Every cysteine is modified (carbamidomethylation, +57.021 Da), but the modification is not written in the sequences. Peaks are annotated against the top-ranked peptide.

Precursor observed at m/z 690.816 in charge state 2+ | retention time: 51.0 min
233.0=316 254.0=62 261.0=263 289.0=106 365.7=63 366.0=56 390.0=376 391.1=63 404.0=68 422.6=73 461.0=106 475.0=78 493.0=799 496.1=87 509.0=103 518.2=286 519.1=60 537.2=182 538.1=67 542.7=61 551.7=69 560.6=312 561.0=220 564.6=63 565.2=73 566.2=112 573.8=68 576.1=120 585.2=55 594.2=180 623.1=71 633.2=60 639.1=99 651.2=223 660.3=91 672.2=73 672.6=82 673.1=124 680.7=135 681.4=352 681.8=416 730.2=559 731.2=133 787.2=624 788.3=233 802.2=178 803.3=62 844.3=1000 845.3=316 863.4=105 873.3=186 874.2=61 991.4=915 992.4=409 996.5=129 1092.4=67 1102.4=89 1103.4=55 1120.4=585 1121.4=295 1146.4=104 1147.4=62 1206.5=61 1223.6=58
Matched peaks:
y3: 289.0
y4: 404.0
y5: 461.0
y6: 518.2
y8: 730.2
y8^2: 365.7
y9: 787.2
y10: 844.3
y10^2: 422.6
y11: 991.4
y11^2: 496.1
y12: 1120.4
y12^2: 560.6
b2: 261.0
b3: 390.0
b4: 537.2
b5: 594.2
b6: 651.2
b8: 863.4
b11: 1092.4
b13: 1206.5
y12-H2O: 1102.4
y12-H2O^2: 551.7
b5-H2O: 576.1
a2: 233.0
a5: 566.2
p-H2O^2: 681.8
b3+i: 391.1
b4+i: 538.1
y8+i: 731.2
y9+i: 788.3
y10+i: 845.3
y11+i: 992.4
y12+i: 1121.4
Proposed sequence: FIEFGGPDGGDGGR (90%)
Formula: C60H85N17O21
Monoisotopic mass: 1379.6106 Da
Share of listed intensity explained: 71%
Backbone bonds with an ion: 10 of 13
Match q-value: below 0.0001
Precursor neutral mass: 1379.617 Da

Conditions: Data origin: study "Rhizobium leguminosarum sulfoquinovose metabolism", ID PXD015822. Origin (species): Rhizobium cf. leguminosarum. Sample conditions: material: whole cell lysate; treatment: sulfoquinovose. The proteins underwent trypsin digestion. Spectra were acquired by CID fragmentation; the instrument was LTQ Orbitrap Elite. Fragment masses are of low resolution, good to about 0.5 m/z.